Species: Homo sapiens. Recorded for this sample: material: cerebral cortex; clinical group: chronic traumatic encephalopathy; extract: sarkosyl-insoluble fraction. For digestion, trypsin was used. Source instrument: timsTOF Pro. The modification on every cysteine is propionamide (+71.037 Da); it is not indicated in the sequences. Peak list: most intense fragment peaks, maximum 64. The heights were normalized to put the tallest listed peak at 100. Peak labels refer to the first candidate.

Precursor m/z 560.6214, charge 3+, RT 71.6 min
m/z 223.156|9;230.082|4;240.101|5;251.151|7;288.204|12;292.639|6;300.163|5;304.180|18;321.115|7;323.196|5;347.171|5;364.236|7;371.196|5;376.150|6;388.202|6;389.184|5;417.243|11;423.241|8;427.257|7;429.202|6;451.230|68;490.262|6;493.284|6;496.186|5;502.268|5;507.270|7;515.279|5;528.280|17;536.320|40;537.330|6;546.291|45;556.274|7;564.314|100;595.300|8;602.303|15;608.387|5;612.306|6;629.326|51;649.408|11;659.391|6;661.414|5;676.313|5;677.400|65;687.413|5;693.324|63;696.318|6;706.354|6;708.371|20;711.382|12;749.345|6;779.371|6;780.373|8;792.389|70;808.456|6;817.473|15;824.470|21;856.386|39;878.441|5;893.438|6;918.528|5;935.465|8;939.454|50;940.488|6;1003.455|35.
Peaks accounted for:
223.156 → a2
251.151 → b2
288.204 → y2
304.180 → b3-H2O
417.243 → y3
427.257 → internal IAEL
451.230 → b4
528.280 → y4-H2O
536.320 → a5
546.291 → y4
564.314 → b5
629.326 → y5-CH4SO
649.408 → a6
659.391 → b6-H2O
677.400 → b6
693.324 → y5
706.354 → y11-H2O^2
792.389 → y6-CH4SO
824.470 → b7
856.386 → y6
939.454 → y7-CH4SO
1003.455 → y7
Best candidate: HIAELIFYM(ox)EELR - confident
Theoretical neutral mass: 1678.8389 Da
Precursor mass error: +2.1 ppm
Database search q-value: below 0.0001
Source protein: Nck-associated protein 1 (NCKAP1, Q9Y2A7)
Protein positions: 404-416
Measured neutral mass: 1678.842 Da
Residues the ladder does not order: H1-I2, A3-E4, L12-R13